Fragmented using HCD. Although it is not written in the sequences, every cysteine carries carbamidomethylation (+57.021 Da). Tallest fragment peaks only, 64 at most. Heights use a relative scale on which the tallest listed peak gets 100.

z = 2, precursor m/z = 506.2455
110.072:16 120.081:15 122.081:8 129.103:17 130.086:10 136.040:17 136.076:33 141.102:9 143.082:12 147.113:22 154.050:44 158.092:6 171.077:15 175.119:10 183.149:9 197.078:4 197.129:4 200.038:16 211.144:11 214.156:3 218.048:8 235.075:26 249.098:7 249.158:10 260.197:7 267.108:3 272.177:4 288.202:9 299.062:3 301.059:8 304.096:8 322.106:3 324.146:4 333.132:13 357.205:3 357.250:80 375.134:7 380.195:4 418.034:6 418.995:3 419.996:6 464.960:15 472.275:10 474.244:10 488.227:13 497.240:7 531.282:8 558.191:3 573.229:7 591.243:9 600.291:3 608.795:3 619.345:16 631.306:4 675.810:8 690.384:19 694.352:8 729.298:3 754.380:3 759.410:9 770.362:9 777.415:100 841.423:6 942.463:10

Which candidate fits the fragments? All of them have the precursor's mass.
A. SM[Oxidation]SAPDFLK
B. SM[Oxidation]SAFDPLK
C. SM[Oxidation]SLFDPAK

Selected: B, SM[Oxidation]SAFDPLK. The matched b and y ions number 7 for A, 9 for B and 5 for C.

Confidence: 0.99
What each peak is:
120.081 → imm F
129.103 → y1-H2O
130.086 → y1-NH3
147.113 → y1
171.077 → b2-CH4SO
183.149 → int(PL-CO)
211.144 → int(PL)
235.075 → b2
260.197 → y2
304.096 → b3-H2O
322.106 → b3
357.250 → y3
375.134 → b4-H2O
472.275 → y4
474.244 → prec-CH4SO^2+
497.240 → prec-H2O^2+
591.243 → b6-CH4SO
619.345 → y5
690.384 → y6
759.410 → y7-H2O
777.415 → y7